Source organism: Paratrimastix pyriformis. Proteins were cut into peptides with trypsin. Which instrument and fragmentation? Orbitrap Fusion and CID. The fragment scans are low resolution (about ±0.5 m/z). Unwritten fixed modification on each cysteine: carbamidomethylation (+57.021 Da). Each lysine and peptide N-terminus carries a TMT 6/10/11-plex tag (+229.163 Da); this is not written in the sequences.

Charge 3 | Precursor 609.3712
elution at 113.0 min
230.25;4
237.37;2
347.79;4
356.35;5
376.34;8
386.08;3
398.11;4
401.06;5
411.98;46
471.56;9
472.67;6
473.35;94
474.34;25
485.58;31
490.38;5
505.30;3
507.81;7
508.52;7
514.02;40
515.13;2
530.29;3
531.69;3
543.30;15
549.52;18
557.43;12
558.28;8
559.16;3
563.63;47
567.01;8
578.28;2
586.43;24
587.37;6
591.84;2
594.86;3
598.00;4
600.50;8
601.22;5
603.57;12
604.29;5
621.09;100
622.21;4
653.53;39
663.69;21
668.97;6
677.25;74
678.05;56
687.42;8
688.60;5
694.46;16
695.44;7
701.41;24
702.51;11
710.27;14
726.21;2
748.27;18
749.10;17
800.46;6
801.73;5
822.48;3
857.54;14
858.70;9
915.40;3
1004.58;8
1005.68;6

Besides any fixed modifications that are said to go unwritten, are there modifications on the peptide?
Nope.

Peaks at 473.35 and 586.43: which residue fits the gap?
For a gap of 113.08, the match is leucine or isoleucine (L/I), with residue mass 113.08.

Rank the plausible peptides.
* TILHQFGVDLPK (0.99)

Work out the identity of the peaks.
b4++ 347.79, y1 376.34, b5++ 411.98, y2 473.35, y2 iso1 474.34, b6++ 485.58, b7++ 514.02, b3 557.43, b8++ 563.63, y8++ 567.01, y3 586.43, y3 iso1 587.37, prec-H2O+++ 603.57, b9++ 621.09, b10++ 677.25, b4 694.46, b4 iso1 695.44, y4 701.41, y4 iso1 702.51, y11++ 748.27, y5 800.46, b5 822.48, y6 857.54, y6 iso1 858.70, y7 1004.58, y7 iso1 1005.68

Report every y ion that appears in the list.
y1, y2, y3, y4, y5, y6, y7, y8 and y11.

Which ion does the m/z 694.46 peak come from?
The signal at m/z 694.46 is annotated b4: the first 4 residues (TILH), charge 1+.

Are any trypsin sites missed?
There are none.